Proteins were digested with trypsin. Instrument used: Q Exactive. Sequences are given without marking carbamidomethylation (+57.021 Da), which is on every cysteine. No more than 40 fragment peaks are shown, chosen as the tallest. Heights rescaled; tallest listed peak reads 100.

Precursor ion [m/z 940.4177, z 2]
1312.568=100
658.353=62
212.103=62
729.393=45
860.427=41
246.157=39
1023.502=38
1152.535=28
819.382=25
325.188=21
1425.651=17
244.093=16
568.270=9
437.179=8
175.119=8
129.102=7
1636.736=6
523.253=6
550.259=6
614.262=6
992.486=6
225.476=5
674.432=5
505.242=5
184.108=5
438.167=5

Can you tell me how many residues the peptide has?
16 residues in total.

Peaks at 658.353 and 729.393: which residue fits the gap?
Measured gap 71.040 versus residue mass 71.037: a match to alanine (A).

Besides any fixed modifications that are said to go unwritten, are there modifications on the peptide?
Negative.

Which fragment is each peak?
y11 = 1312.57, y6 = 658.35, internal NP = 212.10, y7 = 729.39, y8 = 860.43, y2 = 246.16, y9 = 1023.50, y10 = 1152.54, internal PNI = 325.19, y12 = 1425.65, b2 = 244.09, b5 = 568.27, b4-H2O = 437.18, y1 = 175.12, y14 = 1636.74, b5-H2O = 550.26, internal PNICE = 614.26, internal NP-CO = 184.11, b4-NH3 = 438.17

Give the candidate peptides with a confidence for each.
ENPNICEYMAPSLDAR
Match confidence: firm

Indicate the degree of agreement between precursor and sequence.
The m/z calculates to 940.4193, so the error is -1.7 ppm.

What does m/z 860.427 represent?
m/z 860.427 is identified as y8, representing the last 8 residues (MAPSLDAR), charge 1+.